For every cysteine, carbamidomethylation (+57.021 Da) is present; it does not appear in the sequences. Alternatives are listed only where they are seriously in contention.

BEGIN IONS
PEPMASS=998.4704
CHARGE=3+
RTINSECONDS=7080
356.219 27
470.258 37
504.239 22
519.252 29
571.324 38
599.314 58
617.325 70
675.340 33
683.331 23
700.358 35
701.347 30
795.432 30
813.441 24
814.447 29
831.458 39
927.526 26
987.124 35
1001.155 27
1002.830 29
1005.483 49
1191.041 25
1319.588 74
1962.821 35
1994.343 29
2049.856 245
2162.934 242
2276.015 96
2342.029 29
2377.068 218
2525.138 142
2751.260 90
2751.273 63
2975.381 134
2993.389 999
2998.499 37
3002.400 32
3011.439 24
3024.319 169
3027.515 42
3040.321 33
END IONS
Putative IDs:
1) ELLNFTLLSDEDHQVCEQFGVWGEK [90%]
Theoretical neutral mass: 2992.3913 Da
Error: -0.6 ppm
Cleavages seen: 10 of 24
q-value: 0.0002
Source protein: Putative peroxiredoxin bcp (bcp, P0AE54)
Organism: Escherichia coli
Neutral mass: 2992.389 Da
Peak annotations:
519.25 y4
675.34 y6 +GV
1962.82 y16
2049.86 y17 +S
2162.93 y18 +L
2276.02 y19 +L
2377.07 y20 +T
1319.59 y22^2+ +NF
2751.27 y23 +L
356.22 b3 +ELL
470.26 b4 +N
617.33 b5 +F
831.46 b7 +TL
599.31 b5-H2O
700.36 b6-H2O
701.35 b6-NH3
813.44 b7-H2O
927.53 b8-NH3
2993.39 parent

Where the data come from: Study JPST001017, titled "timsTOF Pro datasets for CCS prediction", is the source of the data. The biological material was derived from Escherichia coli. Recorded for this sample: run type: fraction series; extract: tryptic digest, SCX StageTip fractionation; fraction: SCX fraction 2. The digestion used trypsin. The mass spectrometer used for acquisition was timsTOF Pro.